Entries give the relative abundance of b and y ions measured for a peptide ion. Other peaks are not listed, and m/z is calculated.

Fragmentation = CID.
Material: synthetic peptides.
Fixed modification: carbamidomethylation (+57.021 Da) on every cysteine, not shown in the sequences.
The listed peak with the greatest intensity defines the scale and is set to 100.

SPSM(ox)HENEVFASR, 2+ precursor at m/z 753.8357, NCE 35
661.793:100 "y11++",
618.277:60 "y10++",
951.453:42 "y8",
1088.512:41 "y9",
822.410:37 "y7",
544.760:32 "y9++",
480.257:27 "y4",
710.320:23 "y12++",
579.325:20 "y5",
1027.415:17 "b9",
685.261:12 "b6",
708.367:11 "y6",
333.188:10 "y3",
928.346:10 "b8",
1174.483:9 "b10",
1322.579:8 "y11",
1235.547:7 "y10",
556.218:6 "b5",
1332.552:6 "b12",
1245.521:6 "b11",
262.151:5 "y2",
666.780:5 "b12++",
799.304:5 "b7",
419.159:4 "b4",
587.745:2 "b10++",
623.264:2 "b11++",
272.124:2 "b3",
476.230:1 "y8++",
400.156:1 "b7++",
514.211:1 "b9++",
343.134:1 "b6++"

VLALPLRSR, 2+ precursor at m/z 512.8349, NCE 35
628.389:100 "y5",
284.197:71 "b3",
213.160:59 "b2",
406.759:53 "y7++",
314.698:40 "y5++",
463.301:32 "y8++",
175.119:32 "y1",
494.334:27 "b5",
371.240:25 "y6++",
812.510:23 "y7",
741.473:13 "y6",
850.551:10 "b8",
262.151:9 "y2",
763.519:7 "b7",
418.252:6 "y3",
397.281:6 "b4",
531.336:6 "y4",
607.418:2 "b6",
425.779:2 "b8++",
925.594:1 "y8",
266.172:1 "y4++"

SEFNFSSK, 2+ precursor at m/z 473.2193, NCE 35
729.357:100 "y6",
217.082:36 "b2",
582.288:12 "y5",
364.150:5 "b3",
321.177:4 "y3",
468.245:3 "y4",
234.145:2 "y2",
625.262:2 "b5",
365.182:2 "y6++",
712.294:2 "b6",
429.703:1 "y7++",
858.399:1 "y7",
799.326:1 "b7",
147.113:1 "y1"

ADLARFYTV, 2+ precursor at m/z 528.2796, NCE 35
469.740:100 "b8++",
837.425:65 "b7",
938.473:37 "b8",
219.134:36 "y2",
435.248:26 "y7++",
756.404:15 "y6",
685.367:11 "y5",
674.362:11 "b6",
869.488:8 "y7",
300.155:7 "b3",
382.197:5 "y3",
371.193:5 "b4",
419.216:5 "b7++",
187.071:2 "b2",
492.761:2 "y8++",
343.187:2 "y5++",
984.515:1 "y8",
337.685:1 "b6++",
264.150:1 "b5++",
527.294:1 "b5"

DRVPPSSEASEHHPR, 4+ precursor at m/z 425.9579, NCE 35
417.204:100 "y7++",
371.204:17 "b3",
481.726:11 "y8++",
273.648:7 "y4++",
525.242:7 "y9++",
272.135:7 "b2",
272.172:7 "y2",
350.497:4 "y9+++",
381.686:4 "y6++",
409.231:4 "y3",
568.758:4 "y10++",
234.632:4 "b4++",
326.674:3 "b6++",
205.119:3 "y3++",
444.209:2 "y12+++",
546.290:2 "y4",
468.257:2 "b4",
283.158:2 "b5++",
617.284:1 "y11++",
652.341:1 "b6",
565.309:1 "b5",
411.858:1 "y11+++",
370.190:1 "b7++",
470.230:1 "b9++",
338.170:1 "y5++",
434.712:1 "b8++",
175.119:1 "y1",
529.266:1 "y14+++",
477.220:1 "b13+++",
477.232:1 "y13+++",
739.373:1 "b7",
278.472:1 "y7+++",
513.746:1 "b10++",
321.486:1 "y8+++",
509.571:1 "b14+++",
762.364:1 "y6",
675.332:1 "y5",
431.534:1 "b12+++",
578.267:1 "b11++",
379.508:1 "y10+++",
833.401:1 "y7",
186.106:1 "b3++",
646.797:1 "b12++",
868.416:1 "b8",
136.571:1 "b2++",
136.589:1 "y2++",
962.444:1 "y8",
715.326:1 "b13++",
715.345:1 "y13++",
1049.476:1 "y9",
1136.508:1 "y10",
137.082:1 "y3+++"

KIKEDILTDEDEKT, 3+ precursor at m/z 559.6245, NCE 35
650.835:100 "b11++",
837.347:85 "y7",
779.404:78 "b13++",
715.357:53 "b12++",
736.300:50 "y6",
420.763:46 "b7++",
528.800:33 "b9++",
774.886:32 "y13++",
377.203:26 "y3",
727.435:26 "b6",
621.273:22 "y5",
840.519:20 "b7",
471.287:19 "b8++",
419.177:19 "y7++",
718.344:17 "y12++",
364.221:16 "b6++",
475.719:16 "y8++",
492.230:15 "y4",
614.351:14 "b5",
950.431:11 "y8",
593.322:9 "b10++",
532.261:7 "y9++",
242.186:7 "b2",
248.160:6 "y2",
370.281:3 "b3",
941.567:3 "b8",
307.679:2 "b5++",
1063.515:2 "y9",
368.653:2 "y6++",
189.105:1 "y3++",
1056.594:1 "b9",
1300.663:1 "b11",
1429.706:1 "b12",
311.140:1 "y5++",
654.296:1 "y11++",
1307.585:1 "y11",
1185.636:1 "b10",
1178.542:1 "y10"

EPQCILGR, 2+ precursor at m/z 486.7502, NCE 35
232.140:100 "y2",
345.224:66 "y3",
373.703:17 "y6++",
458.309:17 "y4",
618.339:14 "y5",
175.119:5 "y1",
746.398:2 "y6",
515.192:1 "b4",
741.360:1 "b6",
422.229:1 "y7++",
355.161:1 "b3",
628.276:1 "b5",
227.103:1 "b2",
843.451:1 "y7",
798.381:1 "b7"

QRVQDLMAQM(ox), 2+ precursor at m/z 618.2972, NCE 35
609.273:100 "y5",
554.268:31 "y9++",
871.445:31 "b7",
1070.541:28 "b9",
535.774:27 "b9++",
365.149:25 "y3",
942.483:19 "b8",
740.405:18 "b6",
496.189:18 "y4",
512.294:10 "b4",
724.300:9 "y6",
294.112:9 "y2",
471.745:8 "b8++",
627.321:6 "b5",
436.226:4 "b7++",
951.427:4 "y8",
384.235:4 "b3",
852.359:3 "y7",
285.167:2 "b2",
314.164:2 "b5++",
1107.529:1 "y9"

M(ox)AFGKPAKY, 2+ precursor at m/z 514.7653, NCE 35
424.228:100 "b8++",
810.451:57 "y7",
663.382:54 "y6",
478.266:50 "y4",
366.148:48 "b3",
219.080:43 "b2",
182.081:22 "y1",
719.354:21 "b7",
405.729:17 "y7++",
847.449:13 "b8",
423.170:11 "b4",
310.176:10 "y2",
551.265:10 "b5",
881.488:6 "y8",
606.361:4 "y5",
441.248:3 "y8++",
381.213:2 "y3",
648.317:2 "b6",
360.181:1 "b7++",
332.195:1 "y6++",
276.136:1 "b5++",
239.637:1 "y4++",
324.662:1 "b6++"